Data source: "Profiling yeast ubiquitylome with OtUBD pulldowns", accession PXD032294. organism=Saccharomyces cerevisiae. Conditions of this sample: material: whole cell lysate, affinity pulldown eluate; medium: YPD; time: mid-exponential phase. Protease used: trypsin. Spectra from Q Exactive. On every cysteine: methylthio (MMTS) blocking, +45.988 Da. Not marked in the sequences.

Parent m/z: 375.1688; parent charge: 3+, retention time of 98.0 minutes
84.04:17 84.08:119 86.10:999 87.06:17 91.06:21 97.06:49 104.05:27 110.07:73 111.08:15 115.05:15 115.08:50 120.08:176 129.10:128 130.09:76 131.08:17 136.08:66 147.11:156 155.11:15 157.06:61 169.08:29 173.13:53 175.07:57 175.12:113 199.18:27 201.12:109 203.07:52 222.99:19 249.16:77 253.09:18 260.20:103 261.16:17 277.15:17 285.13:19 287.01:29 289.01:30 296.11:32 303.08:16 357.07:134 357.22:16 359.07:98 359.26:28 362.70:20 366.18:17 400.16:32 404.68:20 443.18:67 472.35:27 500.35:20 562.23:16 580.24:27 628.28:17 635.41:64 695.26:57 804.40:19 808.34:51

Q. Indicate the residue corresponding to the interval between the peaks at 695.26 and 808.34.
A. The difference is 113.08, which corresponds to leucine or isoleucine (L/I), residue mass 113.08.

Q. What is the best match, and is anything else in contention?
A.
* ISDLDHFCK | very high

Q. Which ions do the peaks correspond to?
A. 84.08 -> imm. K-NH3 | 86.10 -> imm. L/I | 110.07 -> imm. H | 120.08 -> imm. F | 129.10 -> y1-H2O | 130.09 -> y1-NH3 | 147.11 -> y1 | 173.13 -> a2 | 175.07 -> int. SD-CO | 201.12 -> b2 | 203.07 -> int. SD | 253.09 -> int. DH | 285.13 -> int. HF | 296.11 -> y2 | 366.18 -> int. LDH | 400.16 -> int. DHF | 404.68 -> y6²⁺ | 443.18 -> y3 | 562.23 -> y4-H2O | 580.24 -> y4 | 695.26 -> y5 | 808.34 -> y6

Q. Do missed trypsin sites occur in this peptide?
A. Missed cleavages: none.

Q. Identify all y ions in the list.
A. y1, y2, y3, y4, y5 and y6.